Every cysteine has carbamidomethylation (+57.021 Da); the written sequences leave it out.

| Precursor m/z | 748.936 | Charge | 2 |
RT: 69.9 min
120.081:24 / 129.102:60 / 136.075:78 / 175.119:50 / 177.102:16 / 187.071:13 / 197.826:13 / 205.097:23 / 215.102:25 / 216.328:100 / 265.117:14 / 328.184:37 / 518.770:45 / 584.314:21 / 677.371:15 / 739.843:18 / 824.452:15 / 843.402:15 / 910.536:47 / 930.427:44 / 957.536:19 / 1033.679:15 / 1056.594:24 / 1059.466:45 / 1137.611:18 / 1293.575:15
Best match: VDLLVVRDPEKTL 0.90
PTMs: none | Intensity explained: 16% | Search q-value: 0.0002 | Protein match: Universal stress protein (IGS65_009305, A0AAX1K329) | Location: 137-149 | Organism: Streptococcus mutans | Observed mass: 1495.857 Da
What each peak is: 957.536 y8 | 215.102 b2 | 328.184 b3 | 910.536 b8

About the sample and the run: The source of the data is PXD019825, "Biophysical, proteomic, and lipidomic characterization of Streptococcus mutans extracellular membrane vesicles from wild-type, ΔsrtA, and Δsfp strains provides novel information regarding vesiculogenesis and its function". The sample was prepared from Streptococcus mutans serotype C. The peptides come from proteins digested with trypsin. MS/MS acquired on Q Exactive HF.